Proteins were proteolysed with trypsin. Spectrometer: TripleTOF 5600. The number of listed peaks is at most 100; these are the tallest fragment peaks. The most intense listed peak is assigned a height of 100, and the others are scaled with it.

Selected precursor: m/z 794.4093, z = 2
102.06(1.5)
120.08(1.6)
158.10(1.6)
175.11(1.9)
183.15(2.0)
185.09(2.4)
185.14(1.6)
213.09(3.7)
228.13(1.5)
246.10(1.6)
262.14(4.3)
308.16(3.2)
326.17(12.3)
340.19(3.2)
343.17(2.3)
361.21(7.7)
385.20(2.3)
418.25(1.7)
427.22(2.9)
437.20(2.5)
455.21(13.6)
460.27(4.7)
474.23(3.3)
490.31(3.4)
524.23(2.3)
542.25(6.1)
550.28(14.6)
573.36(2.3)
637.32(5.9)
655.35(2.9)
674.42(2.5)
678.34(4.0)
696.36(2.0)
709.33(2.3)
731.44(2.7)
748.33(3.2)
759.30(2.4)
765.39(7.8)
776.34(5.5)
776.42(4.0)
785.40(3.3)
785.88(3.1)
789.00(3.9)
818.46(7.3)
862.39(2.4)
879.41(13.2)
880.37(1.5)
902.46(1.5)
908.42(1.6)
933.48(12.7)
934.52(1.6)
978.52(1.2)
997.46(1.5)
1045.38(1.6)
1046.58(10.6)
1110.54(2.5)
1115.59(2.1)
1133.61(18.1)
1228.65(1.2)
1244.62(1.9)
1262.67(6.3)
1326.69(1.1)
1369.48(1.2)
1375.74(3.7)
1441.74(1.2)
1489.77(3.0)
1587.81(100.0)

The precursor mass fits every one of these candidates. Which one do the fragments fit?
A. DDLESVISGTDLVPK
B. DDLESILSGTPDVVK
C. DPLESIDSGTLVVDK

Option: C; peptide: DPLESIDSGTLVVDK. Number of matched b and y ions: 0 for A, 1 for B and 17 for C.

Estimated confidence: 0.99
Identified fragments: 1587.81 parent, 1133.61 y11, 455.21 b4, 933.48 y9, 326.17 b3, 1046.58 y10, 361.21 y3, 818.46 y8, 1262.67 y12, 542.25 b5, 637.32 b6-H2O, 460.27 y4, 262.14 y2, 1375.74 y13, 213.09 b2, 785.40 parent-H2O++, 308.16 b3-H2O, 340.19 int PLE, 785.88 parent-NH3++, 427.22 a4, 731.44 y7, 674.42 y6, 1110.54 b11-H2O, 437.20 b4-H2O, 573.36 y5, 524.23 b5-H2O, 1115.59 y11-H2O, 1244.62 y12-H2O, 997.46 b10-H2O, 102.06 imm E, 1326.69 b13